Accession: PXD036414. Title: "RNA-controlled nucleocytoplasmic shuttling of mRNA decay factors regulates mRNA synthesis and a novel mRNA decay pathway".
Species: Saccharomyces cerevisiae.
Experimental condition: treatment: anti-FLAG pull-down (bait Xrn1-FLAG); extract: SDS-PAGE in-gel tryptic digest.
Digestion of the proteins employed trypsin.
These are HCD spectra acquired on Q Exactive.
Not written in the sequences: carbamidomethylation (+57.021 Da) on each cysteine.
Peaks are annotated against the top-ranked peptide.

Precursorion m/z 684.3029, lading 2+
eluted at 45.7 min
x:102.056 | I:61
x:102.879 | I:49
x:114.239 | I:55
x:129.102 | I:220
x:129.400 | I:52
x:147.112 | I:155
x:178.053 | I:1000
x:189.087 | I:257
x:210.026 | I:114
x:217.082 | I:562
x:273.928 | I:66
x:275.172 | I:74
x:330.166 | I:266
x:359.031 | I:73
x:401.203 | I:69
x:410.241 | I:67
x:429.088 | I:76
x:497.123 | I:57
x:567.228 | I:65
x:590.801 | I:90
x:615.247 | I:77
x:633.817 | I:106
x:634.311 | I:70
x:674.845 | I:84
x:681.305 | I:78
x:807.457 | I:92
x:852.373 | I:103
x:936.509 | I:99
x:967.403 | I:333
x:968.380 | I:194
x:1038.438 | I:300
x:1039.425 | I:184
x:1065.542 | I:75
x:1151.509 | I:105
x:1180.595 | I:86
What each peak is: 147.112 = y1, 681.305 = y7, 852.373 = y9, 967.403 = y10, 1038.438 = y11, 1151.509 = y12, 217.082 = b2, 330.166 = b3, 401.203 = b4, 129.102 = y1-18, 189.087 = a2, 102.056 = imm(E)
Proposed peptide: SELAN(deam)GNSSADSSK
Reliability: high
Also possible: none
Calculated monoisotopic mass: 1366.5848 Da; Explained intensity: 46%; Protein match: Nucleolar pre-ribosomal-associated protein 1 (URB1, P34241); Measured neutral mass: 1366.591 Da; Stretches of unproven order: S1-E2, G6-N7, S8-S13